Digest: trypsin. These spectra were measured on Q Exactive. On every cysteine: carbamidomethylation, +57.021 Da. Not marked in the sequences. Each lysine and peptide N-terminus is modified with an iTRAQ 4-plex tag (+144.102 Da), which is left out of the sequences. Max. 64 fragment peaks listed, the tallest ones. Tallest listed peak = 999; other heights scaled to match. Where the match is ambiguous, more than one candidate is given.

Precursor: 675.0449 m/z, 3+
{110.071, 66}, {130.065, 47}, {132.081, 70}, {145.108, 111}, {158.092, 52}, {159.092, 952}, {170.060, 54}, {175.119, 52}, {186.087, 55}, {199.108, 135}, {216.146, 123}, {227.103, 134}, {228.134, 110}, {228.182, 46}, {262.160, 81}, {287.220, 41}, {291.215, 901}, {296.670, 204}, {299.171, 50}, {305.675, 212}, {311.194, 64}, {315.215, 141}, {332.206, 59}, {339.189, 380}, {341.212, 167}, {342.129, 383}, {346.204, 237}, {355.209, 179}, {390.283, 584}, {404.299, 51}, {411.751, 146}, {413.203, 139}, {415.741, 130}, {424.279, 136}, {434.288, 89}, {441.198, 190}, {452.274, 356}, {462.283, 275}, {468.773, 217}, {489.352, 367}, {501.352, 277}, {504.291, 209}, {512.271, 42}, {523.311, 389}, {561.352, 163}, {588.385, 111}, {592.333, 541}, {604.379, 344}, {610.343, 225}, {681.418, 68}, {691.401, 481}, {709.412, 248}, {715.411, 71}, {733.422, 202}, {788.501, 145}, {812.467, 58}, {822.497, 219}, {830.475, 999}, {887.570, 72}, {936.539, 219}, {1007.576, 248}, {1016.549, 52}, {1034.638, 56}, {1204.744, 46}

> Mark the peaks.
110.07 imm H, 145.11 whole tag, 158.09 internal NA-CO, 159.09 imm W, 186.09 internal NA, 199.11 internal PE-CO, 227.10 internal PE, 228.13 internal LN, 262.16 b4 2+, 291.22 y1, 296.67 b5-H2O 2+, 299.17 internal LNA, 305.68 b5 2+, 311.19 a2, 339.19 b2, 342.13 internal PED, 346.20 b6-H2O 2+, 355.21 b6 2+, 390.28 y2, 411.75 b7 2+, 415.74 y6 2+, 424.28 a3, 441.20 internal PEDV, 452.27 b3, 468.77 b8 2+, 489.35 y3, 504.29 b9 2+, 523.31 b4, 592.33 b5-H2O, 604.38 y4, 610.34 b5, 681.42 a6, 691.40 b6-H2O, 709.41 b6, 715.41 y5-H2O, 733.42 y5, 812.47 y6-H2O, 822.50 b7, 830.48 y6, 936.54 b8, 1007.58 b9, 1016.55 y7

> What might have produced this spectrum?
{"GHIASVLNAWPEDVVK": 0.99}

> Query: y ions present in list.
y1, y2, y3, y4, y5, y6 and y7.